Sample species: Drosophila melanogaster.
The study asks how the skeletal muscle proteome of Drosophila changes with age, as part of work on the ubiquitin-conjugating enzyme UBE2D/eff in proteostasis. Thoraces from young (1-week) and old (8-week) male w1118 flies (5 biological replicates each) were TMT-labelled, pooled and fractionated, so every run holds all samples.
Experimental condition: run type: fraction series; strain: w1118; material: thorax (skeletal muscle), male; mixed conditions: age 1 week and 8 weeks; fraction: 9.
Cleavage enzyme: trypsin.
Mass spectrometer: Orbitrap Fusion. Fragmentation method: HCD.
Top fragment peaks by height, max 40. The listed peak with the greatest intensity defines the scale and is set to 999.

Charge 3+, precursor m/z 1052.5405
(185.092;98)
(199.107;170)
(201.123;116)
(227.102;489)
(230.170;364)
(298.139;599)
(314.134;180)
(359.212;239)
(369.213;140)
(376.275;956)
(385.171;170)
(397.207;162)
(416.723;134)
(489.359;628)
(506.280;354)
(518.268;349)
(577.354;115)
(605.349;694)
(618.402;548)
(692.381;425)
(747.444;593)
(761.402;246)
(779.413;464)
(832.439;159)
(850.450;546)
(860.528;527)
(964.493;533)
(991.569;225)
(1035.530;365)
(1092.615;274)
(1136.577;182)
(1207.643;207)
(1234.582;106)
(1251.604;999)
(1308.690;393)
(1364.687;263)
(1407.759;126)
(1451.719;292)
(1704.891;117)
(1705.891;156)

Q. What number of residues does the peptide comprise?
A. It has 25 residues.

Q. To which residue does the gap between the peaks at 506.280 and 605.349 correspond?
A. Subtraction gives 99.069, which matches the residue mass of valine (V) (99.068).

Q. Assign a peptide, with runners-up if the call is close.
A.
1) (+229.16)-EFVSSANATDISPEAVTDTMLEELK(+229.16)	99%

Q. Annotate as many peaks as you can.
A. y1 +K(+229.16) = 376.275; y2 +L = 489.359; y3 +E = 618.402; y4 +E = 747.444; y5 +L = 860.528; y6 +M = 991.569; y7 +T = 1092.615; y8 +D = 1207.643; y9 +T = 1308.690; y10 +V = 1407.759; y13 +PEA = 1704.891; b1 +(+229.16)-E = 359.212; b2 +F = 506.280; b3 +V = 605.349; b4 +S = 692.381; b5 +S = 779.413; b6 +A = 850.450; b7 +N = 964.493; b8 +A = 1035.530; b9 +T = 1136.577; b10 +D = 1251.604; b11 +I = 1364.687; b12 +S = 1451.719; b5-H2O = 761.402; b6-H2O = 832.439; b10-NH3 = 1234.582; a3 = 577.354; int. SP = 185.092; int. PE-CO = 199.107; int. IS = 201.123; int. PE = 227.102; int. PEA = 298.139; int. SPE = 314.134; int. SPEA = 385.171; int. PEAV = 397.207; cleaved tag = 230.170; y13 13C = 1705.891

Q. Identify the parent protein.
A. Calbindin-32 (Cbp53E, P41044), residues 66 to 90.

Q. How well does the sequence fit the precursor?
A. m/z calculated: 1052.5405. Resulting error: 0.0 ppm.

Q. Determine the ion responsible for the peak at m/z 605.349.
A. m/z 605.349 = b3; the first 3 residues (EFV), charge 1+.